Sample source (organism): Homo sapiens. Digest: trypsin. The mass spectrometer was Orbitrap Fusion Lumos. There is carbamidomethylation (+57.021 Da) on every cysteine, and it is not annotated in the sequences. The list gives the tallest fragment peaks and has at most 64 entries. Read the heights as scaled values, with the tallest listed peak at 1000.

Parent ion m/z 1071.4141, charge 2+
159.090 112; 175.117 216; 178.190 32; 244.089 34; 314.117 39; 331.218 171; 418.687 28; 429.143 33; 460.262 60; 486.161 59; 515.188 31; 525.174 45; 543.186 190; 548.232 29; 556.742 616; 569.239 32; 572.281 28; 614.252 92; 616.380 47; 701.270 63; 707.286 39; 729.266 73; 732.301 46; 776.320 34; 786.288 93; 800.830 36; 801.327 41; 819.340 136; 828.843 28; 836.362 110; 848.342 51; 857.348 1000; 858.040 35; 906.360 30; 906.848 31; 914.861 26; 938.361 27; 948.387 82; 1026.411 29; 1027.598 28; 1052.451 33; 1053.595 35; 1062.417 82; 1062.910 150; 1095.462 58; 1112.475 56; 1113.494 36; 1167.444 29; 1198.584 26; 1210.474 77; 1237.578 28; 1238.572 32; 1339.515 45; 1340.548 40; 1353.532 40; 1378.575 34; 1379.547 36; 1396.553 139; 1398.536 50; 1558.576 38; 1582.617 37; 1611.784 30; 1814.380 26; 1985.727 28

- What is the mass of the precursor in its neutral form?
  Neutral mass = 2 × (m/z − 1.00728) = 2140.814 Da.

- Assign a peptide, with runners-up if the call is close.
  [Gln->pyro-Glu]-QMADGGWGEDFESCEERR
Posterior probability: 99%

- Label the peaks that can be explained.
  [(857.348, "y14^2+"), (175.117, "y1"), (543.186, "b6"), (331.218, "y2"), (1062.910, "p-17^2+"), (1396.553, "y11-17"), (819.340, "y6-17"), (159.090, "Imm-W"), (836.362, "y6"), (786.288, "b8"), (614.252, "y9^2+"), (1062.417, "p-18^2+"), (948.387, "y7-17"), (1210.474, "y9-17"), (729.266, "b7"), (701.270, "a7"), (460.262, "y3"), (486.161, "b5"), (1095.462, "y8-17"), (1112.475, "y8"), (848.342, "y14-18^2+"), (732.301, "y5-17"), (525.174, "b6-18"), (1339.515, "y10-17"), (314.117, "b3"), (707.286, "y11^2+"), (1582.617, "y12-17"), (429.143, "b4"), (515.188, "a6"), (828.843, "y13^2+"), (572.281, "y4-17"), (914.861, "y15^2+")]